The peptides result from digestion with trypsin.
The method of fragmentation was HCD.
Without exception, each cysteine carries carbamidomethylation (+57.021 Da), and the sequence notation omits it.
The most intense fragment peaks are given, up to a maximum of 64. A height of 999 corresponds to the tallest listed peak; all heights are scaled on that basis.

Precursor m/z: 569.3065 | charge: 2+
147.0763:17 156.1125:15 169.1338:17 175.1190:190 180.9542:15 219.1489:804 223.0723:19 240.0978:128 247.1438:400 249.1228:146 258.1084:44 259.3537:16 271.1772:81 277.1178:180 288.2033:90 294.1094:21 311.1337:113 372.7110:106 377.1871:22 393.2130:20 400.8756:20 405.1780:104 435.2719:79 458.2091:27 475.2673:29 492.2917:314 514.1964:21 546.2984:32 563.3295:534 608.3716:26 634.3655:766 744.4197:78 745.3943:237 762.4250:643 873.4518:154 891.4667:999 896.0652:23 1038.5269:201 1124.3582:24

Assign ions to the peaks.
175.1190 is y1 +R, 288.2033 is y2 +L, 435.2719 is y3 +F, 492.2917 is y4 +G, 563.3295 is y5 +A, 634.3655 is y6 +A, 762.4250 is y7 +Q, 891.4667 is y8 +E, 1038.5269 is y9 +F, 247.1438 is b2 +VF, 271.1772 is y2-NH3, 475.2673 is y4-NH3, 546.2984 is y5-NH3, 745.3943 is y7-NH3, 873.4518 is y8-H2O, 219.1489 is a2, 240.0978 is int(EQ-H2O), 249.1228 is int(FE-CO), 258.1084 is int(EQ), 277.1178 is int(FE), 405.1780 is int(FEQ)

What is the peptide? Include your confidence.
{"VFEQAAGFLR": "99%"}

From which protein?
S1 motif domain-containing protein (AZI86_17225, A0A150WES8, Bdellovibrio bacteriovorus), residues 545 to 554 (shared; other genes: 3).